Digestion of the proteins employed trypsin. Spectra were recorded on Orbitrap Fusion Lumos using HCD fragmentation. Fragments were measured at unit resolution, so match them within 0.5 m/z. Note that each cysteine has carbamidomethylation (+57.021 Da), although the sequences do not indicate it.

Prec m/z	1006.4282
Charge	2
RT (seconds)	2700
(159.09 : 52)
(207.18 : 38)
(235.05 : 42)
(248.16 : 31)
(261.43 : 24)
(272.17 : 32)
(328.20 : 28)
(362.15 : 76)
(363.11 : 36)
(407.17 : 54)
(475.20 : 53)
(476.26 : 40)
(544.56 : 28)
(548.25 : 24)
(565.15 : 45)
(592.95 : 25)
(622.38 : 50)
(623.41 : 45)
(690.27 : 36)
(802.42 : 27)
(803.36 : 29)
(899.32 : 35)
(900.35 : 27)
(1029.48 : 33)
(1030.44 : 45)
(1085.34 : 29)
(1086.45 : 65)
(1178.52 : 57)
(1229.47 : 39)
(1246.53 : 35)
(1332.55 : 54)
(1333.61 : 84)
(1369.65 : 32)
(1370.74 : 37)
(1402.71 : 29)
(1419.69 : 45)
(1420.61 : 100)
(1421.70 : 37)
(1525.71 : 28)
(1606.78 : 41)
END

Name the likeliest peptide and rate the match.
YAGDWSSCGENYFLNTK
Est. probability: 99%
Also possible: -

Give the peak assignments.
159.09 = imm W, 207.18 = a2, 235.05 = b2, 248.16 = y2, 362.15 = y3, 407.17 = b4, 475.20 = y4, 592.95 = b5, 622.38 = y5, 803.36 = y13^2+, 899.32 = y7, 1085.34 = y9 or a10, 1332.55 = y11, 1402.71 = y12-17, 1419.69 = y12

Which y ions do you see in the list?
y2, y3, y4, y5, y7, y11, y12 and y13.

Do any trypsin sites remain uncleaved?
No site was missed.

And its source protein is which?
Rho GTPase-activating protein SYDE2 (SYDE2, Q5VT97, Homo sapiens), residues 1088 to 1104.

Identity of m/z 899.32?
The ion at m/z 899.32 is y7, corresponding to the last 7 residues (NYFLNTK), charge 1+.